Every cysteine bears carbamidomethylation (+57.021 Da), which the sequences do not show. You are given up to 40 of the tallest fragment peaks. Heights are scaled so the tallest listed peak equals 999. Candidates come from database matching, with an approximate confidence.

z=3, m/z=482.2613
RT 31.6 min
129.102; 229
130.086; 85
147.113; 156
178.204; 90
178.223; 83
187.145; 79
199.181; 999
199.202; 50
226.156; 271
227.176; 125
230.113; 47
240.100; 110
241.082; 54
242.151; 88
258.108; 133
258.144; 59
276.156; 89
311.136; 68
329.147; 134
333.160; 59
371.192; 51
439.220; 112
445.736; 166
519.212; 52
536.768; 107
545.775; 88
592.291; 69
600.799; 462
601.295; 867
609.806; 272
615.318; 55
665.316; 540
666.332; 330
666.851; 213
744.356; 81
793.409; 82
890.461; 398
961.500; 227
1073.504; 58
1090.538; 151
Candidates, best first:
* LIQEAPKPEYEK [secure, 99%]
PTMs: none
Intensity explained: 86%
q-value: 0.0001
Order not fixed by the main ion series: P8-E9
Labelled peaks: 129.102 -> y1-H2O; 130.086 -> y1-NH3; 147.113 -> y1; 199.181 -> a2; 226.156 -> int PK; 227.176 -> b2; 230.113 -> int QE-CO; 240.100 -> int QE-H2O; 242.151 -> int IQ; 258.108 -> int QE; 258.144 -> y2-H2O; 276.156 -> y2; 311.136 -> int QEA-H2O; 329.147 -> int QEA; 333.160 -> y5++; 371.192 -> int IQE; 439.220 -> y3; 445.736 -> y7++; 519.212 -> int PEYE; 536.768 -> y9-H2O++; 545.775 -> y9++; 600.799 -> y10-H2O++; 601.295 -> y10-NH3++; 609.806 -> y10++; 615.318 -> int PKPEY; 665.316 -> y5; 744.356 -> int PKPEYE; 793.409 -> y6; 890.461 -> y7; 961.500 -> y8; 1090.538 -> y9

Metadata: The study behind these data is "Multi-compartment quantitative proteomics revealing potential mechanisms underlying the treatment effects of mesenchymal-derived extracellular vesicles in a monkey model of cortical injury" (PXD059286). This sample is of Macaca mulatta origin. The sample: material: depleted plasma; health: cortical injury of primary motor cortex; time: 14 days after injury (before second infusion). Digestion protease: trypsin. Instrument used: Orbitrap Fusion Lumos. Fragmentation used: HCD.